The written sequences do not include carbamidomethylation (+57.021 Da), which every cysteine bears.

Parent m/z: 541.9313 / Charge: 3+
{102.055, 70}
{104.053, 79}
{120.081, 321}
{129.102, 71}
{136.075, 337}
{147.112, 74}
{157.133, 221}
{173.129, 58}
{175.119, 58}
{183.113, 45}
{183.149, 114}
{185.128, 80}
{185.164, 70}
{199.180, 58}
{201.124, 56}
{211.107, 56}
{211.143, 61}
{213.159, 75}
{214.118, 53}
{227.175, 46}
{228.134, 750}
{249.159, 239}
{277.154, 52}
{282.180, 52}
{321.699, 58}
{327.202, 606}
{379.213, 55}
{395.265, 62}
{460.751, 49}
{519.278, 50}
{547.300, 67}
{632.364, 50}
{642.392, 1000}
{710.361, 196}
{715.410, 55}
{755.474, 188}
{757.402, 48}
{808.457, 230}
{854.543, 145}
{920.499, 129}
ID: AISDEGMPIYQRPF
Assignment confidence: 0.80
Peaks accounted for:
{102.055, 70} (imm. E)
{104.053, 79} (imm. M)
{120.081, 321} (imm. F)
{129.102, 71} (unknown)
{136.075, 337} (imm. Y)
{147.112, 74} (unknown)
{157.133, 221} (a2)
{173.129, 58} (unknown)
{175.119, 58} (unknown)
{183.113, 45} (unknown)
{183.149, 114} (unknown)
{185.128, 80} (b2)
{185.164, 70} (unknown)
{199.180, 58} (unknown)
{201.124, 56} (unknown)
{211.107, 56} (unknown)
{211.143, 61} (unknown)
{213.159, 75} (unknown)
{214.118, 53} (unknown)
{227.175, 46} (unknown)
{228.134, 750} (unknown)
{249.159, 239} (unknown)
{277.154, 52} (unknown)
{282.180, 52} (unknown)
{321.699, 58} (unknown)
{327.202, 606} (unknown)
{379.213, 55} (unknown)
{395.265, 62} (unknown)
{460.751, 49} (y7 2+)
{519.278, 50} (unknown)
{547.300, 67} (y4)
{632.364, 50} (unknown)
{642.392, 1000} (unknown)
{710.361, 196} (y5)
{715.410, 55} (unknown)
{755.474, 188} (unknown)
{757.402, 48} (unknown)
{808.457, 230} (unknown)
{854.543, 145} (unknown)
{920.499, 129} (y7)

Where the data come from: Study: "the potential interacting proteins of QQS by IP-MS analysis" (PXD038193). The sample was sourced from Arabidopsis thaliana. Recorded for this sample: material: anthers; time: flower stage 12-15; genotype: QQS overexpression (35S:QQS-GFP); extract: anti-GFP immunoprecipitation. Proteolysis: trypsin. Instrument: LTQ (fragmentation by HCD).